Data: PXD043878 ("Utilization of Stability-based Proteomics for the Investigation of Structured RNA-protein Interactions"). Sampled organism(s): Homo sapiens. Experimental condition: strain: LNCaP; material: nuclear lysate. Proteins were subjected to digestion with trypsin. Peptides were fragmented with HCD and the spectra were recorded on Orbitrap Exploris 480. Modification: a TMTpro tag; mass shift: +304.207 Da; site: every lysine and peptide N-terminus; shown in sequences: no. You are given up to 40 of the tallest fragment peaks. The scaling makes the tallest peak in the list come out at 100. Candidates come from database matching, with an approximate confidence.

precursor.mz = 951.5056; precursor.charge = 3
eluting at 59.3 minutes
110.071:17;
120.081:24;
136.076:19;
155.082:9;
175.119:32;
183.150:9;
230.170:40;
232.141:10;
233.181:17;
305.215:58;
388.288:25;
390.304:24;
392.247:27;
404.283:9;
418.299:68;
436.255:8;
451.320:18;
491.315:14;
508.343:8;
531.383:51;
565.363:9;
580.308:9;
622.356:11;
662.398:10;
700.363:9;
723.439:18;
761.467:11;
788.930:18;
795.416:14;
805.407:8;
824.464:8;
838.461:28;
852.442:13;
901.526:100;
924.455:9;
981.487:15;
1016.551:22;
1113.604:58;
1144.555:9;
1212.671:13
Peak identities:
imm(F): 120.081
imm(Y): 136.076
y1: 175.119
y2: 232.141
tag ion: 305.215
b1: 392.247
b2: 491.315
b3: 622.356
y6: 662.398
y7: 761.467
b8^2: 788.930
b9^2: 838.461
b5: 852.442
y9-CH4SO: 901.526
b6: 981.487
y10-CH4SO: 1016.551
y11-CH4SO: 1113.604
b7: 1144.555
y12-CH4SO: 1212.671
Proposed peptides: {"SVMTEEYKVPDGM[+15.9949]VGFIIGR": 0.99}
PTMs: oxidation on M13 | Elemental formula: C115[13C]14H208N26[15N]4O37S2 | Calculated mass: 2851.5109 Da | Precursor mass error: -5.6 ppm | Bond coverage: 12 of 19 | Protein's organism: Homo sapiens | Measured neutral mass: 2851.495 Da | Residues whose order the peaks leave open: T4-E5, P10-M13, G15-I18